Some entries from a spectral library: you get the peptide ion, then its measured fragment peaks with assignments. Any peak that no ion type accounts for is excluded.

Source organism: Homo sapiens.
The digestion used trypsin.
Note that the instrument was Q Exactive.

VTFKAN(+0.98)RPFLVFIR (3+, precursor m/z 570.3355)
173.129 <40> = a2
175.119 <63> = y1
201.123 <43> = b2
524.327 <25> = y8++
537.311 <12> = y13+++
617.358 <82> = y10++
681.406 <89> = y11++
754.938 <100> = y12++
805.469 <25> = y13++
891.547 <13> = y7
Assignment confidence: 0.98

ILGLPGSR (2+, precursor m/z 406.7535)
143.118 <6> = internal-LG-CO
158.093 <1> = y1-NH3
171.113 <2> = internal-LG
175.119 <8> = y1
199.180 <63> = a2
208.616 <3> = y4++
227.175 <26> = b2
284.197 <29> = b3
398.214 <3> = y4-H2O
399.198 <16> = y4-NH3
416.225 <74> = y4
529.304 <2> = y5
586.331 <100> = y6
699.415 <25> = y7
Assignment confidence: 0.99